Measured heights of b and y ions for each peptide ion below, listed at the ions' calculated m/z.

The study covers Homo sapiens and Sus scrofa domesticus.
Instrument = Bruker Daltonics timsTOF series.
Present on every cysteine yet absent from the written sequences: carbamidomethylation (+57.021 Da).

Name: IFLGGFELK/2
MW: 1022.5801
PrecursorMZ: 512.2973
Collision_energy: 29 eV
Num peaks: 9
260.20 83 y2
261.16 54 b2
389.24 43 y3
488.29 40 b5
593.33 33 y5
650.35 100 y6
763.43 75 y7
764.40 32 b7
910.50 40 y8

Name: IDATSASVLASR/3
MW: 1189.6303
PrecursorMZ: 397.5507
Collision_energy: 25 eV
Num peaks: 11
333.19 100 y3
401.20 22 b4
446.27 57 y4
488.24 21 b5
539.28 27 y11++
545.34 41 y5
559.27 25 b6
632.37 19 y6
703.41 19 y7
790.44 30 y8
891.49 25 y9

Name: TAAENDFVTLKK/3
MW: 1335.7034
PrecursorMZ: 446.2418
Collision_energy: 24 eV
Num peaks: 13
245.17 62 y4++
275.21 55 y2
388.29 98 y3
482.78 83 y8++
489.34 64 y4
547.30 41 y9++
582.82 100 y10++
588.41 76 y5
602.24 82 b6
618.34 53 y11++
735.48 11 y6
850.50 70 y7
964.55 19 y8

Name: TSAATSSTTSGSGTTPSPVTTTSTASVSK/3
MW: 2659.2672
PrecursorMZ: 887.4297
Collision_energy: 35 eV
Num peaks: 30
260.12 56 b3
331.16 23 b4
333.21 25 y3
432.21 30 b5
491.28 44 y5
519.24 18 b6
541.29 5 y11++
589.82 100 y12++
592.33 28 y6
606.27 24 b7
679.36 33 y7
681.86 50 y14++
707.32 52 b8
732.38 18 y15++
780.41 26 y8
808.37 25 b9
881.46 46 y9
883.44 77 y19++
895.40 27 b10
982.51 35 y10
1028.01 31 y22++
1039.45 32 b12
1081.57 33 y11
1096.48 16 b13
1115.04 33 y24++
1178.63 19 y12
1197.52 23 b14
1265.66 24 y13
1298.57 18 b15
1362.71 18 y14